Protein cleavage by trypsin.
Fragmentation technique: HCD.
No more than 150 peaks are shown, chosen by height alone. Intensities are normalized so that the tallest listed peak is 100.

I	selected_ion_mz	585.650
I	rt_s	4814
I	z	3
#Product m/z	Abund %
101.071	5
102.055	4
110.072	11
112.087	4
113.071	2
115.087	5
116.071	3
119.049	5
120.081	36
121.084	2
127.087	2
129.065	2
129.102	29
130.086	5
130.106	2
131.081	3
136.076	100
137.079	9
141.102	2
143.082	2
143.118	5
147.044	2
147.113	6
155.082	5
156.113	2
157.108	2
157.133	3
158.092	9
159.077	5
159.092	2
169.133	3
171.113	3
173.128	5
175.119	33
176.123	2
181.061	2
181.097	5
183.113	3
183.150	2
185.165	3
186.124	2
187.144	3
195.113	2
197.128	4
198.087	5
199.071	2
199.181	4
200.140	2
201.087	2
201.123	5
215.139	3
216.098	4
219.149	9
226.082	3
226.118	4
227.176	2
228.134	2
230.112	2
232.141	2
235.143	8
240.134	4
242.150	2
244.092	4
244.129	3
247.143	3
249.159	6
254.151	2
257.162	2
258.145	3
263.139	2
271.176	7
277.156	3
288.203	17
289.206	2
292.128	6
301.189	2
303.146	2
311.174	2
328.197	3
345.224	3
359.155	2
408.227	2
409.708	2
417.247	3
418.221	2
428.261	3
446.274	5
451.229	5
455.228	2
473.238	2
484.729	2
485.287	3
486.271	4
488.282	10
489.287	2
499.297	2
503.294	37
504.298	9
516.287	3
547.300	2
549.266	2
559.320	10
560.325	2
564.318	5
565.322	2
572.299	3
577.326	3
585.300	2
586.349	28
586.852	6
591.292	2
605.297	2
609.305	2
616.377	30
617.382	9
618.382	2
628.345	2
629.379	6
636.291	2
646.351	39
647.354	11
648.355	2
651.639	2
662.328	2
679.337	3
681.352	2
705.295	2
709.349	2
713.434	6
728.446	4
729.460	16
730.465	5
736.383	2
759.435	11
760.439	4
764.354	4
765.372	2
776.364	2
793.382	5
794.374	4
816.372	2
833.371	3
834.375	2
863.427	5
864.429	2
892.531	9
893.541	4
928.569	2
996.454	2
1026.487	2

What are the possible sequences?
YQKESQVYLLGTGLR (0.99)

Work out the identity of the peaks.
136.076 immonium Y
503.294 y5+
175.119 y1+
616.377 y6+
288.203 y2+
729.460 y7+
504.298 y5+ iso1
892.531 y8+
158.092 y1-NH3+
137.079 immonium Y iso1
617.382 y6+ iso1
235.143 int VY-CO
271.176 y2-NH3+
249.159 int YL-CO
292.128 b2+
143.118 int LG-CO
730.465 y7+ iso1
863.427 b7+
159.077 int GT
198.087 int SQ-H2O
446.274 y4+
101.071 immonium Q
893.541 y8+ iso1
102.055 immonium E
199.181 int LL-CO
216.098 int SQ
486.271 y5-NH3+
764.354 b6+
240.134 int KE-H2O
112.087 immonium R-NH3
131.081 int GT-CO
428.261 y4-H2O+
258.145 int KE
277.156 int YL
171.113 int LG
328.197 y3-NH3+
485.287 y5-H2O+
345.224 y3+
864.429 b7+ iso1
176.123 y1+ iso1
228.134 int QV
549.266 b4+
1026.487 b8+
636.291 b5+
157.108 y1-H2O+
263.139 int VY
200.140 int QV-CO
289.206 y2+ iso1
473.238 int QKES
618.382 y6+ iso2
227.176 int LL
257.162 int QK

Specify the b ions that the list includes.
b2, b4, b5, b6, b7 and b8.